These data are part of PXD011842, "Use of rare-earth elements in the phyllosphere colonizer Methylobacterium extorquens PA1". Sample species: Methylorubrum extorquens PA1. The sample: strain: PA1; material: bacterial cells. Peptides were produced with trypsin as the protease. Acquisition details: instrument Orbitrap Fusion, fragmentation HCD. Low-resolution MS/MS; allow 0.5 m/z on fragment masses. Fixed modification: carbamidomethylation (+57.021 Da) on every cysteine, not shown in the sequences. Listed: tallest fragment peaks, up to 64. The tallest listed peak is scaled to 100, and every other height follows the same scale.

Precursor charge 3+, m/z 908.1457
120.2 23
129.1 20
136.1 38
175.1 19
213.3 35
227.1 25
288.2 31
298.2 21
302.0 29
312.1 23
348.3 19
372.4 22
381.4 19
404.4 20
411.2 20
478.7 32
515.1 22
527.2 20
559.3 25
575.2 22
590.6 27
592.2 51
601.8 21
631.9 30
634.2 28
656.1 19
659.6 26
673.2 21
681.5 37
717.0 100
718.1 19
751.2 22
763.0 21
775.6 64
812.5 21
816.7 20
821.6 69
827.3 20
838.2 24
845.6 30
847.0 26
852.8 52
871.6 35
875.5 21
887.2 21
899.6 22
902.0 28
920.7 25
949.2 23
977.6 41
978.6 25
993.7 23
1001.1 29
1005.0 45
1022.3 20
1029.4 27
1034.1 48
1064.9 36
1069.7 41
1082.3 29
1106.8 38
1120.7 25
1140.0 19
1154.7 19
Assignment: FNPLIAHVATPEAALAEGVFDEAALR, probable
PTMs: none; Elemental formula: C124H192N32O37; Monoisotopic mass: 2721.4126 Da; Explained intensity: 35%; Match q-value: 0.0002; Observed mass: 2721.415 Da
What each peak is: 175.1 y1, 288.2 y2, 559.3 y5, 821.6 y7, 920.7 y8, 977.6 y9, 1106.8 y10, 1034.1 y20 2+, 1069.7 y21 2+, 1064.9 b10, 902.0 b18 2+, 775.6 b7-H2O, 681.5 y13 2+ or b13 2+, 717.0 y14 2+ or b14 2+, 120.2 imm(F), 978.6 y9 isotope